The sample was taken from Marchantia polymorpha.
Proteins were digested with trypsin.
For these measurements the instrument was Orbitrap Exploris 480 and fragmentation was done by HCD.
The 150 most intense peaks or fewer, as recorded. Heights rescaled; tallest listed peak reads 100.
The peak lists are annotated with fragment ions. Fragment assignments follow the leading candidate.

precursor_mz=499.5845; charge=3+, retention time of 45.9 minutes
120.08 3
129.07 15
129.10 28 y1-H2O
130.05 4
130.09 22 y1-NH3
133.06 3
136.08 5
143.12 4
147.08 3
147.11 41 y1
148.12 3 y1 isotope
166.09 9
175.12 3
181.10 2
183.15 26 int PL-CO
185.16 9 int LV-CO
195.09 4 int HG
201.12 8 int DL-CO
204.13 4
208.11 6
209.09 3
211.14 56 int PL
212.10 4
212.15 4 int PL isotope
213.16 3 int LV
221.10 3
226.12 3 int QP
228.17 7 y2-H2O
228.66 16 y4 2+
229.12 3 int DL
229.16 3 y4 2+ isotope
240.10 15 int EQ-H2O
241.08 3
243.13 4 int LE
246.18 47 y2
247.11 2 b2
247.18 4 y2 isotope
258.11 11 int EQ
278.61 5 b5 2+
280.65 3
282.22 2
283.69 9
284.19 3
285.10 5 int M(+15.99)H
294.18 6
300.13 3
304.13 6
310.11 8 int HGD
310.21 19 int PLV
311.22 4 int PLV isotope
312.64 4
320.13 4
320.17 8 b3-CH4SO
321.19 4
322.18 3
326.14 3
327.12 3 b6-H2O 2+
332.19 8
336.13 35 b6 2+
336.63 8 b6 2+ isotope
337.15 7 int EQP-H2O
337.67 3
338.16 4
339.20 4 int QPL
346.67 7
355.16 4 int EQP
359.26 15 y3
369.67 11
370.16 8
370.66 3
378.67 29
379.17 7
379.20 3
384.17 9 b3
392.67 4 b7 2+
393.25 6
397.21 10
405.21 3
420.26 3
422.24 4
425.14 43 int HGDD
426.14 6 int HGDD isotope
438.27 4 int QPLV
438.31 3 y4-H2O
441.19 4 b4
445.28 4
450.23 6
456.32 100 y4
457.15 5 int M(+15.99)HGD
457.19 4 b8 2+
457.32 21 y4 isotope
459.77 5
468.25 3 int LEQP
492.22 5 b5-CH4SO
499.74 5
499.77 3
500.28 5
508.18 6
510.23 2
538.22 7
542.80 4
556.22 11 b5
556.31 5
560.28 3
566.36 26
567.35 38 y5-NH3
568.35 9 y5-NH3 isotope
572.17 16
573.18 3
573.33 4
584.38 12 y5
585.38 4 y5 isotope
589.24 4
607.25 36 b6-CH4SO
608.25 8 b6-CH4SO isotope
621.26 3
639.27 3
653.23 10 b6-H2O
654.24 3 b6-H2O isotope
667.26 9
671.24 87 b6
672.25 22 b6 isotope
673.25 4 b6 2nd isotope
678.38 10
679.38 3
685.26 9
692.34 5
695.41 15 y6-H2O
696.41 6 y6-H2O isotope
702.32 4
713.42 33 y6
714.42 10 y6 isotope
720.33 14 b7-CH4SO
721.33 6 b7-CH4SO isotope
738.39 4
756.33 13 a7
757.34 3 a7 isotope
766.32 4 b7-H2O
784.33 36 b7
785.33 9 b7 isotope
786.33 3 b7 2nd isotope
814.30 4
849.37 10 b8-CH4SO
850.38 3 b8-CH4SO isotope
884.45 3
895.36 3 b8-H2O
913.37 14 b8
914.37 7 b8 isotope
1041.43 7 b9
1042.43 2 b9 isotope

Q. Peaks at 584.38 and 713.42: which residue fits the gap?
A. The difference is 129.04, which corresponds to glutamate (E), residue mass 129.04.

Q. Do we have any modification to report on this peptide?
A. Yes, the peptide carries oxidation on M2.

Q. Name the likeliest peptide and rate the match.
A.
1. VM(+15.99)HGDDLEQPLVK	secure, 99%

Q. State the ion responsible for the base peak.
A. That's y4 at m/z 456.32, in other words the last 4 residues (PLVK), charge 1+.

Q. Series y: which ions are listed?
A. y1, y2, y3, y4, y5 and y6.

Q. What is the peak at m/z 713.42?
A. m/z 713.42 corresponds to y6, i.e. the last 6 residues (EQPLVK), charge 1+.